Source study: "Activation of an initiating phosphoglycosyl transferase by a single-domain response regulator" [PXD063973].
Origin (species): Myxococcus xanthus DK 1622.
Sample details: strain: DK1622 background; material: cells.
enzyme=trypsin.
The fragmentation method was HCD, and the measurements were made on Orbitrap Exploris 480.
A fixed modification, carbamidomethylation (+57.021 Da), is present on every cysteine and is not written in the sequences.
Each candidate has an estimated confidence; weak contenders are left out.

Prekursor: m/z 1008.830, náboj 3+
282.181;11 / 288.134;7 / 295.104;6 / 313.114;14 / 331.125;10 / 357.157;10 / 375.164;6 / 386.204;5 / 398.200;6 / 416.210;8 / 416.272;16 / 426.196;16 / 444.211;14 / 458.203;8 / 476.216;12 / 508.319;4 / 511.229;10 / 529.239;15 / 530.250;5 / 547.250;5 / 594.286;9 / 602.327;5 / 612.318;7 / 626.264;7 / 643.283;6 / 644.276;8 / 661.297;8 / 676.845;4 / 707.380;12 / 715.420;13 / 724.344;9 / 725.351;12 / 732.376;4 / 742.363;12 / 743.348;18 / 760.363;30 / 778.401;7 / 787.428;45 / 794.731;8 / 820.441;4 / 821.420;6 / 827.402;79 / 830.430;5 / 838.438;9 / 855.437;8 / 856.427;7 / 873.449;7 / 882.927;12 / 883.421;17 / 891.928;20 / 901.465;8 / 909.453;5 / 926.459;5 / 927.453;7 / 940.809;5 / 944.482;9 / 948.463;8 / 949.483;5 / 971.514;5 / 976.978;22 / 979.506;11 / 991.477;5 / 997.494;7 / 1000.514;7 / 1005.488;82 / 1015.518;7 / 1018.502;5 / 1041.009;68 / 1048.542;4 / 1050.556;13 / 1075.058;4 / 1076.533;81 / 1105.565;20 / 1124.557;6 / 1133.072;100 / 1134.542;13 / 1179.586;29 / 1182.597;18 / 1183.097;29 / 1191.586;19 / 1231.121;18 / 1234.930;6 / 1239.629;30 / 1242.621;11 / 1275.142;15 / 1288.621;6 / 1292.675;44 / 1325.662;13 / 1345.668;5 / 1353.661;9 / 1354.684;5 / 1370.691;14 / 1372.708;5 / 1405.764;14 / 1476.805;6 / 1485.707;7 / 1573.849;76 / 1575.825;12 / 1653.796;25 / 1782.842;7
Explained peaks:
int TW 288.134
b3-H2O 357.157
b3 375.164
int TANV 386.204
b4-H2O 458.203
b4 476.216
b5-H2O 529.239
b5 547.250
y6 602.327
b6-H2O 643.283
b6-NH3 644.276
b6 661.297
y13-H2O(2+) 676.845
y7 715.420
b7-H2O 742.363
y14(2+) 743.348
b7 760.363
y16(2+) 827.402
y8 830.430
b8-H2O 855.437
b8-NH3 856.427
b8 873.449
y17-H2O(2+) 882.927
y17-NH3(2+) 883.421
y17(2+) 891.928
y9 901.465
b9-H2O 926.459
b9-NH3 927.453
b9 944.482
y18(2+) 948.463
y19(2+) 976.978
b10-H2O 997.494
y20(2+) 1005.488
b10 1015.518
y21(2+) 1041.009
y10 1048.542
y22(2+) 1076.533
y11 1105.565
y23-NH3(2+) 1124.557
y23(2+) 1133.072
y24(2+) 1182.597
y24(2+) iso1 1183.097
y25-NH3(2+) 1231.121
y25(2+) 1239.629
y12 1242.621
y26(2+) 1275.142
y27(2+) 1325.662
b14-H2O 1353.661
b14-NH3 1354.684
y13 1370.691
y14 1485.707
y16 1653.796
b18 1782.842
Matches:
  STWTANVLAAGGIEPADQHGFADIADAVAR, 99%
Theoretical neutral mass: 3023.4737 Da
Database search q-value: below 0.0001
Protein match: Methylmalonyl-CoA mutase, beta subunit (mutA, Q1DA38)
Protein positions: 518-547
Protein's organism: Myxococcus xanthus
Order not fixed by the main ion series: S1-W3, P15-A16, A25-R30